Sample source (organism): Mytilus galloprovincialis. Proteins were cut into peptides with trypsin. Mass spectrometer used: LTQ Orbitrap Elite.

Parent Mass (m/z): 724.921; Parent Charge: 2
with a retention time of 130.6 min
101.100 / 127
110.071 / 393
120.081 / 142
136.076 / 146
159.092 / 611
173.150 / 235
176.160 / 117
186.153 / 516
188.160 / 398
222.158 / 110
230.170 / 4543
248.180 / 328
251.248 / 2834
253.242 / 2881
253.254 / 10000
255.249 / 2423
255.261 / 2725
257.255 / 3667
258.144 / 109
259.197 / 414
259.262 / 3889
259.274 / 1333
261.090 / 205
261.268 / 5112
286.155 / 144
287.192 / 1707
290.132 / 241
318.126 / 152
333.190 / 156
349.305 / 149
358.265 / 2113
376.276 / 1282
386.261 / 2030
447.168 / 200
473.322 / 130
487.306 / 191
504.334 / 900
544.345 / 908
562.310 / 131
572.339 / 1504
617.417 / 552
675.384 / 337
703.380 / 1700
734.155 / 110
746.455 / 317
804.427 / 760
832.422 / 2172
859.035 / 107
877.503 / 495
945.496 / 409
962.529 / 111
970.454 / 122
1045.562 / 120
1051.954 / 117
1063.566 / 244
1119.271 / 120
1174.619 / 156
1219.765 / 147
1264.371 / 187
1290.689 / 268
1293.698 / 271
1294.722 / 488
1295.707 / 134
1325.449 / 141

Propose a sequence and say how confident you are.
(+229.16)-GVWMELQK(+229.16)
P(correct): 99%
Could also be: none found

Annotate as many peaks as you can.
376.28 [y1], 504.33 [y2], 617.42 [y3], 746.46 [y4], 877.50 [y5], 287.19 [b1], 386.26 [b2], 572.34 [b3], 703.38 [b4], 832.42 [b5], 487.31 [y2-NH3], 1045.56 [y6-H2O], 259.20 [a1], 358.27 [a2], 544.35 [a3], 675.38 [a4], 804.43 [a5], 447.17 [int(WME)], 159.09 [imm(W)], 230.17 [whole tag]

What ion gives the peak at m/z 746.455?
m/z 746.455: y4, the last 4 residues (ELQK), charge 1+.